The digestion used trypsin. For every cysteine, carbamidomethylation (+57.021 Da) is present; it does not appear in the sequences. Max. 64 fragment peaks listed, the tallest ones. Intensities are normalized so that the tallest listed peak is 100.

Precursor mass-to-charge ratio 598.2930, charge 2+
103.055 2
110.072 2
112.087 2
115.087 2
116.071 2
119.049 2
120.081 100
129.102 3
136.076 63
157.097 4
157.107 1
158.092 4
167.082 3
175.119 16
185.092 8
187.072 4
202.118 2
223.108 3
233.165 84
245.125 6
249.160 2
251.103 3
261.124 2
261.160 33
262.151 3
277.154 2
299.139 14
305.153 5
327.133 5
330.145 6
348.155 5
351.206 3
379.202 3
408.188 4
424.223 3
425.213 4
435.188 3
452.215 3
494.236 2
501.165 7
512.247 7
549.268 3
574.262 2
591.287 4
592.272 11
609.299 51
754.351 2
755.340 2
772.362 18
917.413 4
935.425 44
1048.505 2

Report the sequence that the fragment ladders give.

The precursor's neutral mass is 1194.571 Da, given m/z 598.2930 and charge 2+.

y ladder, starting at 19.018 for water plus a proton, read from the C-terminus:
y1 175.119: +156.101 = R
y2 262.151: +87.032 = S
y3 425.213: +163.062 = Y
y4 512.247: +87.034 = S
y5 609.299: +97.052 = P
y6 772.362: +163.063 = Y
y7 935.425: +163.063 = Y
y8 1048.505: +113.080 = L/I
Difference between MH+ and the last y ion: 147.07 = F

b ions, from the N-terminus, starting at a proton (1.007):
b2 261.160: +260.153 = tentatively F + L/I, order unknown
b3 424.223: +163.063 = Y

matched_peptide = FIYYPSYSR; calculated_mass = 1194.571 Da. These steps cannot tell L from I.

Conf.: 99%
Peak assignments: y_1 at 175.119; y_2 at 262.151; y_3 at 425.213; y_4 at 512.247; y_5 at 609.299; y_5++ at 305.153; y_6 at 772.362; y_7 at 935.425; y_8 at 1048.505; b_2 at 261.160; b_3 at 424.223; y_1-H2O at 157.107; y_1-NH3 at 158.092; y_2-NH3 at 245.125; y_3-NH3 at 408.188; y_4-H2O at 494.236; y_5-H2O at 591.287; y_5-NH3 at 592.272; y_6-H2O at 754.351; y_6-NH3 at 755.340; y_7-H2O at 917.413; a_2 at 233.165; int(PS-CO) at 157.097; int(PS-H2O) at 167.082; int(PS) at 185.092; int(SY-CO) at 223.108; int(IY-CO) at 249.160; int(SY) at 251.103; int(YP) at 261.124; int(IY) at 277.154; int(YY-CO) at 299.139; int(YY) at 327.133; int(YPS-H2O) at 330.145; int(YPS) at 348.155; int(PSYS) at 435.188; immonium R-NH3 at 112.087; immonium F at 120.081; immonium Y at 136.076